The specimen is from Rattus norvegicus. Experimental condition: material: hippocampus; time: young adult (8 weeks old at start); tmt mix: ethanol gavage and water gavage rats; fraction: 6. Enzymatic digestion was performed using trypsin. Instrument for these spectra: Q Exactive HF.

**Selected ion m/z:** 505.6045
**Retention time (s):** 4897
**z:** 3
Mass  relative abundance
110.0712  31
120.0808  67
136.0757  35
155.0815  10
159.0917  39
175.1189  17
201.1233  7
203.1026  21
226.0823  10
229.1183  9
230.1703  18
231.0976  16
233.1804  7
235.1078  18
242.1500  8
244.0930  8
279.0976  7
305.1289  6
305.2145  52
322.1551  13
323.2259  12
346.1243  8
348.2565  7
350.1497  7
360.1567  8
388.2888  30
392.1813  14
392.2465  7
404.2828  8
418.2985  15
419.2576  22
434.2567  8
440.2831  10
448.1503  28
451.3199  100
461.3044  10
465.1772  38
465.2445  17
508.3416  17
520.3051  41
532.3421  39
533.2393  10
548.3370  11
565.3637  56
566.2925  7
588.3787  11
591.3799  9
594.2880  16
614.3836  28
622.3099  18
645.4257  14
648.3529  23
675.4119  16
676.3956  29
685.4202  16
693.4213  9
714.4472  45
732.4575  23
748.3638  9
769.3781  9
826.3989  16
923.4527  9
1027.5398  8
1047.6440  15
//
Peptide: WYDLMIQNK(+304.21)
Estimated probability: 0.99
Mods: a TMTpro tag on K9 | Theoretical neutral mass: 1513.7924 Da | Share of listed intensity explained: 34% | Bond coverage: 5 of 8 | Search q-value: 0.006
Assigned peaks: 136.0757 imm Y, 159.0917 imm W, 305.2145 cleaved tag, 322.1551 a2, 350.1497 b2, 360.1567 int(DLM), 392.1813 int(YDL), 451.3199 y1, 465.1772 b3, 548.3370 y2-NH3, 565.3637 y2, 675.4119 y3-H2O, 676.3956 y3-NH3, 693.4213 y3